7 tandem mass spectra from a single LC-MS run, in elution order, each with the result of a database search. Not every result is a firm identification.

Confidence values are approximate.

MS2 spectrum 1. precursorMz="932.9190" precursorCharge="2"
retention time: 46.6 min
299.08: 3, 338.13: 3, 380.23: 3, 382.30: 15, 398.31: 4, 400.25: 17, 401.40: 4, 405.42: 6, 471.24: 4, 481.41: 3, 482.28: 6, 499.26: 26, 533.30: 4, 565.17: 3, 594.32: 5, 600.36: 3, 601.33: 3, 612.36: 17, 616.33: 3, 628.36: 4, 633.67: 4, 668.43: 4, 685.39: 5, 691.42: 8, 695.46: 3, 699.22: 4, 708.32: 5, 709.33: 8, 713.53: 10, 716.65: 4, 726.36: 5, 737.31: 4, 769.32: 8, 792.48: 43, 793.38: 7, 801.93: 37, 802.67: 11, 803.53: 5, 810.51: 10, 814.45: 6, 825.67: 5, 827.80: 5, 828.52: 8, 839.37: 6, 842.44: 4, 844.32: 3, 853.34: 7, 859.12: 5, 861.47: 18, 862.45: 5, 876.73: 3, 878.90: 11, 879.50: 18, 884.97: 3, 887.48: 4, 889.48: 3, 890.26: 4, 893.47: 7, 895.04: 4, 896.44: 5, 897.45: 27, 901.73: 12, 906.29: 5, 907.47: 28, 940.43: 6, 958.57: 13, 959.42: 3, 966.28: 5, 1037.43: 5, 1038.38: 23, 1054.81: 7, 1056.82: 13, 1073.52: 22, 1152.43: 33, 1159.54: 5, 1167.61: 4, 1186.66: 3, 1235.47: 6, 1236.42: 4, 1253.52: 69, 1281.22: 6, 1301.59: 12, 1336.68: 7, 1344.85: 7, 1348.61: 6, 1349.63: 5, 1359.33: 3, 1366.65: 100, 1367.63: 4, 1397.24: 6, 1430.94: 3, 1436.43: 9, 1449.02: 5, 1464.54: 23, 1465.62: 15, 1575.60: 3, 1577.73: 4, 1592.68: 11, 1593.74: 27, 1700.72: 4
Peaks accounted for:
- y6, 792.48
- y7, 907.47
- y8, 1038.38
- y9, 1152.43
- y10, 1253.52
- y11, 1366.65
- y13(2+), 801.93
- b3, 400.25
- b4, 499.26
- b5, 612.36
- b6, 713.53
- b8, 958.57
- b9, 1073.52
- b11, 1301.59
- b12, 1464.54
- b13, 1593.74
- y7-18, 889.48
- y10-18, 1235.47
- y11-18, 1348.61
- y14-17, 1700.72
- b3-18, 382.30
- b4-18, 481.41
- b5-18, 594.32
- b6-18, 695.46
- b7-17, 810.51
- b8-18, 940.43
- b13-18, 1575.60
- a4, 471.24
- a6, 685.39
- a10, 1159.54
- b3 M+1, 401.40
- y6 M+1, 793.38
- b8 M+1, 959.42
- y10-18 M+1, 1236.42
- y11 M+1, 1367.63
Assignment: FDHVITNMN[Deamidated]NNYEPR (70%); FDHVITNMNNN[Deamidated]YEPR (25%)
These differ only in where the modification sits.

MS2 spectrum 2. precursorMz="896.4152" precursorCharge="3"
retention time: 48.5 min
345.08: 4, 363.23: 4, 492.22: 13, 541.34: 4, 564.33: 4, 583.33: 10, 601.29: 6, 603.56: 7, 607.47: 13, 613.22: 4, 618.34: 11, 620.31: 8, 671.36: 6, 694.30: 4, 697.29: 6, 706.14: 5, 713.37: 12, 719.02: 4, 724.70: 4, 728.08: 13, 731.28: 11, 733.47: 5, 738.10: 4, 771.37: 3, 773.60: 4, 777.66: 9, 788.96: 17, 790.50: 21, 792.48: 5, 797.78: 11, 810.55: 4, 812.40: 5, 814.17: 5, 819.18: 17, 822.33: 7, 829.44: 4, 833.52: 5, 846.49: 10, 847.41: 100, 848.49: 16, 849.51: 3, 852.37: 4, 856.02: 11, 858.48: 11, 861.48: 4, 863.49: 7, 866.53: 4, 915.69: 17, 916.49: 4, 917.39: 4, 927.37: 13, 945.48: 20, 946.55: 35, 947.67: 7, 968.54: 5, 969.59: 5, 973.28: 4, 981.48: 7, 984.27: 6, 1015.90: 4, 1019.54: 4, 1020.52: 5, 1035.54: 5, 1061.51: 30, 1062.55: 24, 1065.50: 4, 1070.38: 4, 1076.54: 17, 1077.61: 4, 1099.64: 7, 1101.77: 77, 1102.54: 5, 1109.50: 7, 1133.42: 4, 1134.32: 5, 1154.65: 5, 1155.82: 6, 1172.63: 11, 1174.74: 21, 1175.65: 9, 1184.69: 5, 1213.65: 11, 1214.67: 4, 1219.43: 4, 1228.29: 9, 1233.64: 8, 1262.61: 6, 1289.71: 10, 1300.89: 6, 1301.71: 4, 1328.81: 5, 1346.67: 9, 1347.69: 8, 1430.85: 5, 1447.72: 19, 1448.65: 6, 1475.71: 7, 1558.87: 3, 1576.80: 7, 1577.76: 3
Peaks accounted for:
- y8, 1019.54
- y9, 1076.54
- y10, 1213.65
- y10(2+), 607.47
- y11(2+), 671.36
- y12(2+), 728.08
- y15(2+), 915.69
- y16(2+), 973.28
- y18(2+), 1101.77
- y19(3+), 777.66
- b5, 583.33
- b7, 858.48
- b10, 1233.64
- b11, 1346.67
- b12(2+), 738.10
- b15(2+), 863.49
- y7-17, 945.48
- y9 M+1, 1077.61
- y10 M+1, 1214.67
- b11 M+1, 1347.69
Assignment: C[Pyro-carbamidomethyl]TLKPC[Carbamidomethyl]DYPDIKHGGLYHENMR (70%)

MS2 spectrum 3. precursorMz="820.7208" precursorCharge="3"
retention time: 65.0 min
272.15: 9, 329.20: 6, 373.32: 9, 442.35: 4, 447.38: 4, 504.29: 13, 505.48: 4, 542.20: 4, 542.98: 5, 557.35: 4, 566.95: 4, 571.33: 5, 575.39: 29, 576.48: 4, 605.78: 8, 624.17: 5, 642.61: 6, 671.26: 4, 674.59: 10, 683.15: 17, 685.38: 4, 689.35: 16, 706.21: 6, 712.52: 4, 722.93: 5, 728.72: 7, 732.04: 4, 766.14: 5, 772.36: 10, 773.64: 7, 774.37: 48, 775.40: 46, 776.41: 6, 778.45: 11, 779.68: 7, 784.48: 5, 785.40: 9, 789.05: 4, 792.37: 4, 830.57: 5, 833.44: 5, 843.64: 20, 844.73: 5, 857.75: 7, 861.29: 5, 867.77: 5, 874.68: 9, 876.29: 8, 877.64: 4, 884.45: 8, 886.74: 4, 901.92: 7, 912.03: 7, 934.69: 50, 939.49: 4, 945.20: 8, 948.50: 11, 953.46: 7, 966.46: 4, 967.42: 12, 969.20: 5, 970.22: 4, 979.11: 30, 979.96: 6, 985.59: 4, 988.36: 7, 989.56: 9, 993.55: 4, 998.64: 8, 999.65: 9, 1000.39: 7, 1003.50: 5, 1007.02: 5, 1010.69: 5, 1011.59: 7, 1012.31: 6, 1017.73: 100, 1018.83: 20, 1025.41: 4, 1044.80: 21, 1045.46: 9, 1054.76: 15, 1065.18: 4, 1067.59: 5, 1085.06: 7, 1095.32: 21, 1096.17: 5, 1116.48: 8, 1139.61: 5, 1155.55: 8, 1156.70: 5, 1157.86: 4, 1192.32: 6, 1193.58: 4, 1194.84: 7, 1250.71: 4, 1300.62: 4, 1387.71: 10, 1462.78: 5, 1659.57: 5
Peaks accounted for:
- y2, 272.15
- y3, 373.32
- y4, 504.29
- y5, 575.39
- y6, 674.59
- y8, 874.68
- y13, 1462.78
- y13(2+), 732.04
- y16(2+), 886.74
- b3, 442.35
- b5, 689.35
- b8, 998.64
- b14(2+), 843.64
- b17(2+), 979.11
- b18(2+), 1044.80
- b19(2+), 1095.32
- y5-18, 557.35
- y9-17, 985.59
- y14-18(2+), 772.36
- b6-18, 784.48
- b16-18(2+), 934.69
- a6, 774.37
- y4 M+1, 505.48
- y5 M+1, 576.48
Assignment: [Formyl]-RQEC[Carbamidomethyl]SIPVC[Carbamidomethyl]GQDQVTVAMTPR (85%)
Error: +2.0 ppm
Backbone bonds with an ion: 10 of 20
Residues whose order the peaks leave open: R1-E3, C4-S5, I6-V8, C9-Q13, P20-R21

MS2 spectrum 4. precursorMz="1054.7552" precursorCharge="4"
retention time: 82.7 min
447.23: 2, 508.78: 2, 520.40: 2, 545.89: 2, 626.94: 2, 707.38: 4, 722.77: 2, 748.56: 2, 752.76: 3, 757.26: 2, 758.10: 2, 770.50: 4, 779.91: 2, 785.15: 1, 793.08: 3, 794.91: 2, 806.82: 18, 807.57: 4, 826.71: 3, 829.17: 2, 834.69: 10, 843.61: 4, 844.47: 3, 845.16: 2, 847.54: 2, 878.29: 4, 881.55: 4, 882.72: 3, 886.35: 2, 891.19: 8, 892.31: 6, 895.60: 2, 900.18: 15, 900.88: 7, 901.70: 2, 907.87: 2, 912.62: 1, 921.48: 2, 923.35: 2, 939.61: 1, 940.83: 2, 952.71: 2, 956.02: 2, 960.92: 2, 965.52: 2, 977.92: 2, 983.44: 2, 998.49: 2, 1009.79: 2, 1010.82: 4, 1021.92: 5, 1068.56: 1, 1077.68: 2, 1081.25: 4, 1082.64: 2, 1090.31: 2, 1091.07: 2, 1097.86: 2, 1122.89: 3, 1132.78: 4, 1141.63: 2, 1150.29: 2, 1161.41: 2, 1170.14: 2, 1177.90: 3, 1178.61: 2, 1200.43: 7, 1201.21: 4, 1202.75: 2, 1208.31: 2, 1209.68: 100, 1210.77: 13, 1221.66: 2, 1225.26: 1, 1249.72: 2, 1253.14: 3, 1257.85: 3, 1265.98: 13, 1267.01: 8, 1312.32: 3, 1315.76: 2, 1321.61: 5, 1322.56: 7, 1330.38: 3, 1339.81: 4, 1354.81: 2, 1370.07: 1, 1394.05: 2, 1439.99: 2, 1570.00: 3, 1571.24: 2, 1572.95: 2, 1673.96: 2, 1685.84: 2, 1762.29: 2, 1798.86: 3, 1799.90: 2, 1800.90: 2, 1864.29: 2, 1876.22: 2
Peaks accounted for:
- y7, 921.48
- y20(2+), 1132.78
- y22(2+), 1209.68
- y22(3+), 806.82
- y23(2+), 1265.98
- y24(2+), 1330.38
- b17, 1798.86
- b17(2+), 900.18
- b16-18(2+), 834.69
- b17 M+1, 1799.90
Assignment: TPFVTHPGYDTGNGIQLPGTSGQQ[Deamidated]PSVGQQMIFEEHGFR (30%); TPFVTHPGYDTGNGIQLPGTSGQ[Deamidated]QPSVGQQMIFEEHGFR (25%); TPFVTHPGYDTGNGIQLPGTSGQQPSVGQQ[Deamidated]MIFEEHGFR (10%); TPFVTHPGYDTGNGIQLPGTSGQQPSVGQ[Deamidated]QMIFEEHGFR (10%)
These differ only in where the modification sits.

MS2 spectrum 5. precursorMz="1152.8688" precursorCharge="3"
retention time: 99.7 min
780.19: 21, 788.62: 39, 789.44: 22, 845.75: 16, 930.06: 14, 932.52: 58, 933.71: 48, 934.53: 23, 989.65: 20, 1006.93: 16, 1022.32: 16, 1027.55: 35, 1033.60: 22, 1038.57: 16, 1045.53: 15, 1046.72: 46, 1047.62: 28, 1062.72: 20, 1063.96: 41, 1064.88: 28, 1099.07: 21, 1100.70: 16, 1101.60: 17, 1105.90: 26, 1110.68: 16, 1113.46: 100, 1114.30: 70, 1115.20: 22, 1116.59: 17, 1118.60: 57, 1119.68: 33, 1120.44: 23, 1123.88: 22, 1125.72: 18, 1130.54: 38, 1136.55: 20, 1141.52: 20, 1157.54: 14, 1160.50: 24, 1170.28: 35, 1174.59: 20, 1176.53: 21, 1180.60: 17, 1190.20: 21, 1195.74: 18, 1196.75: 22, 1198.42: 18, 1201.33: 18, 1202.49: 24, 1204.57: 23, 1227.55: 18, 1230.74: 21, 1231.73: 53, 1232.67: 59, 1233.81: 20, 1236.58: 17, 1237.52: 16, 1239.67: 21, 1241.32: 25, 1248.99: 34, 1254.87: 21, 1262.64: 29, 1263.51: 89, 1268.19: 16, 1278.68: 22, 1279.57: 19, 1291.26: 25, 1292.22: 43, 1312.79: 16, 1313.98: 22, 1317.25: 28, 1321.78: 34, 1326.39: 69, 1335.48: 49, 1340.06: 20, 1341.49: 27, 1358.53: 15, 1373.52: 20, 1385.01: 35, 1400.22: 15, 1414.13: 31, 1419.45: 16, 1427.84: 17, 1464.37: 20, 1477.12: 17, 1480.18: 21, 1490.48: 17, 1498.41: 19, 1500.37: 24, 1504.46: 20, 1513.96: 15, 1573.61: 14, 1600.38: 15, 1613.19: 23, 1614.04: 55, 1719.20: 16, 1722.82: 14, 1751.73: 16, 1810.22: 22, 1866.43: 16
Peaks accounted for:
- y8, 788.62
- y10, 932.52
- y11, 1118.60
- y12, 1231.73
- y20(2+), 1099.07
- b9, 1045.53
- b15(2+), 780.19
- b19(2+), 1063.96
- b20(2+), 1113.46
- b21(2+), 1170.28
- b22(2+), 1263.51
- b24(2+), 1335.48
- b26(2+), 1419.45
- b28(2+), 1498.41
- y11-17, 1101.60
- b9-18, 1027.55
- b24-18(2+), 1326.39
- y8 M+1, 789.44
- y11 M+1, 1119.68
Assignment: DTDRFSSHVGGTLGQFYQ[Deamidated]EVLWGSPAASDDGR (40%); DTDRFSSHVGGTLGQ[Deamidated]FYQEVLWGSPAASDDGR (25%); DTDRFSSHVGGTLGQFYQEVLWGSPAASDDGR as its M+1 isotope (20%)

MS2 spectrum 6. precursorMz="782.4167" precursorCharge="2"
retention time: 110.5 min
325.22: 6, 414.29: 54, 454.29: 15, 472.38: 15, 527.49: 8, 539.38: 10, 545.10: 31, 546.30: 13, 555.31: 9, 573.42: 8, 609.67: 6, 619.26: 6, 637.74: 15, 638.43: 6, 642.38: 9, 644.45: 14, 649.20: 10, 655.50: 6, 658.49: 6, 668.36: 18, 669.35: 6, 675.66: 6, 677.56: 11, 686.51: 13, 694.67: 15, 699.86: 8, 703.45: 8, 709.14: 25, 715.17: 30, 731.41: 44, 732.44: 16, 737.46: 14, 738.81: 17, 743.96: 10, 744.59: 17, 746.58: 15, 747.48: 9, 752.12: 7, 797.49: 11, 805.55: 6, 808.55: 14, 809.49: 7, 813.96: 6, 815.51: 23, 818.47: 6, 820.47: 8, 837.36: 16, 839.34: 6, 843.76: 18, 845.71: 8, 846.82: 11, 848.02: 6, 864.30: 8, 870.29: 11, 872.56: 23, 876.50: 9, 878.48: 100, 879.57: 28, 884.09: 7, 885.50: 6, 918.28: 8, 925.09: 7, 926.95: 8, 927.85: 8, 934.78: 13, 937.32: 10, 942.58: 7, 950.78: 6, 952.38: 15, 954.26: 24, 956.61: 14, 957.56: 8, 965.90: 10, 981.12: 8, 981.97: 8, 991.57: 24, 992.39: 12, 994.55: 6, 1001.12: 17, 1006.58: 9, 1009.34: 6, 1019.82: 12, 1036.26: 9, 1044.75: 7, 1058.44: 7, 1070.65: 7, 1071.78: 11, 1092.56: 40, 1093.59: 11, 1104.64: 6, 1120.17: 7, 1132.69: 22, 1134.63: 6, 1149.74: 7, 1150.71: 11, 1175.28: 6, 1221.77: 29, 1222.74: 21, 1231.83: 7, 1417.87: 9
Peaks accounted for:
- y4, 414.29
- y6, 644.45
- y7, 731.41
- y8, 878.48
- y9, 991.57
- y10, 1092.56
- y11, 1221.77
- b9, 1150.71
- b2-18, 325.22
- b3-18, 454.29
- b4-18, 555.31
- b5-18, 668.36
- b6-18, 815.51
- a5, 658.49
- y7 M+1, 732.44
- y8 M+1, 879.57
- y9 M+1, 992.39
- y10 M+1, 1093.59
- y11 M+1, 1222.74
Assignment: [Formyl]-WKETLFSVMPGLK (90%)
Error: +1.4 ppm
Backbone bonds with an ion: 7 of 12
Residues whose order the peaks leave open: W1-K2, V8-M9, P10-K13

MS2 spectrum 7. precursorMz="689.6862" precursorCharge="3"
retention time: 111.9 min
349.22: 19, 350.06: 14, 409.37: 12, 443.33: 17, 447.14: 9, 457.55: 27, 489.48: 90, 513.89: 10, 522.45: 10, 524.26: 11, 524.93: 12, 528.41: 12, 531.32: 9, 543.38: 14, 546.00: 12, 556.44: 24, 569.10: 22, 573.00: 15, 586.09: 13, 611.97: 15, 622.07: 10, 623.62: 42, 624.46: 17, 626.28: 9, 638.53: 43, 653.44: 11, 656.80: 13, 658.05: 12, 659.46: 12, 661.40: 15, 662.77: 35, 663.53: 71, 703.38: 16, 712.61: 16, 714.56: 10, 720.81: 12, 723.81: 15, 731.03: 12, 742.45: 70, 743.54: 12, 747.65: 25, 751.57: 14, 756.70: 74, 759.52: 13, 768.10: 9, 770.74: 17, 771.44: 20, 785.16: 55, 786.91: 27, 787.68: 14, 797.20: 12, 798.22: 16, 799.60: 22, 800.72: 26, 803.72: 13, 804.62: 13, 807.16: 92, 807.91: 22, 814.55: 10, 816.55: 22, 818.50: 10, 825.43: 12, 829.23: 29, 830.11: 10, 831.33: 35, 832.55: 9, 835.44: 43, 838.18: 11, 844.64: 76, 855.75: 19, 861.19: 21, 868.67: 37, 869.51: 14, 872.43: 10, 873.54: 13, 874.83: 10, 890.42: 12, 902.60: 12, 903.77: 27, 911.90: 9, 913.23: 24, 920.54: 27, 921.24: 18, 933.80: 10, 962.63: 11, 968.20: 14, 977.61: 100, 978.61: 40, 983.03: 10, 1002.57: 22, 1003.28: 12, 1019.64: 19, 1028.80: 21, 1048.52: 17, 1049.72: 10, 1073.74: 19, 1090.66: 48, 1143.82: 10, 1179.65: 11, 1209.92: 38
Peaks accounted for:
- y5, 623.62
- y9, 977.61
- y9(2+), 489.48
- y10(2+), 524.93
- y12(2+), 663.53
- y13(2+), 756.70
- b4, 443.33
- b5, 556.44
- b6, 742.45
- b8, 1019.64
- b9, 1090.66
- b9(2+), 546.00
- b8-17, 1002.57
- y5 M+1, 624.46
- b6 M+1, 743.54
- y9 M+1, 978.61
Assignment: AEEIIWNYAPSGIDIFTK (80%)

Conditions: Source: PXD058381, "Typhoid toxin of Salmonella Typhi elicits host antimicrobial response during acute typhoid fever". The sample was taken from Homo sapiens. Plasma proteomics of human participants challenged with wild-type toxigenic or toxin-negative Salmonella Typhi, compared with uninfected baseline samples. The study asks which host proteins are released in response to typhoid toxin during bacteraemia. Recorded for this sample: material: blood plasma, immunodepleted of 14 abundant proteins. The sample was digested using trypsin. Mass spectrometer LTQ Orbitrap Elite, fragmentation CID. Low-resolution MS/MS; allow 0.5 m/z on fragment masses.